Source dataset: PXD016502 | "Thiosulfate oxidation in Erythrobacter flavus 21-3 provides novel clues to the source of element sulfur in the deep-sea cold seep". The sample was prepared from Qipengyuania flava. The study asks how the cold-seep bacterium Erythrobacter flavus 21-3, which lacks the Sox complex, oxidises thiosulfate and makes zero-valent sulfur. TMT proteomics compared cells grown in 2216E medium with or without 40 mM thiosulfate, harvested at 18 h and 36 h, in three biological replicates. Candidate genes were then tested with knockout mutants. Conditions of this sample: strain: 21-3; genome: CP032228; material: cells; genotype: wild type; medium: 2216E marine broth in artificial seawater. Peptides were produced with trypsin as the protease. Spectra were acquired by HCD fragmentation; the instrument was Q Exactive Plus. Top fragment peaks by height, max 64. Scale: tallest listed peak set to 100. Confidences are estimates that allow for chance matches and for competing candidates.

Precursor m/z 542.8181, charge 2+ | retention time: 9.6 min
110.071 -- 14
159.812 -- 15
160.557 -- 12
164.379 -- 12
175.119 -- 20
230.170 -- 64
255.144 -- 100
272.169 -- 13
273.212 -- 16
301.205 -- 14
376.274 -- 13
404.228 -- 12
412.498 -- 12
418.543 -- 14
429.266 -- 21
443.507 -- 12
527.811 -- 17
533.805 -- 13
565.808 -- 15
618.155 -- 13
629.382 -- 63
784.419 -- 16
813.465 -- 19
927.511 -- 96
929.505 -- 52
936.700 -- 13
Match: [TMT6plex]-AQLSPSPR, firm, 98%
Elemental formula: C44[13C]4H82N13[15N]O14
Theoretical neutral mass: 1083.6239 Da
Matched intensity: 53%
Residues the ladder does not order: L3-S4, P5-S6
Peak assignments: y1+ (175.119), y2+ (272.169), y7+ (784.419), b1+ (301.205), b2+ (429.266), b4+ (629.382), b6+ (813.465), y2-NH3+ (255.144), a1+ (273.212), parent-H2O++ (533.805), whole tag (230.170)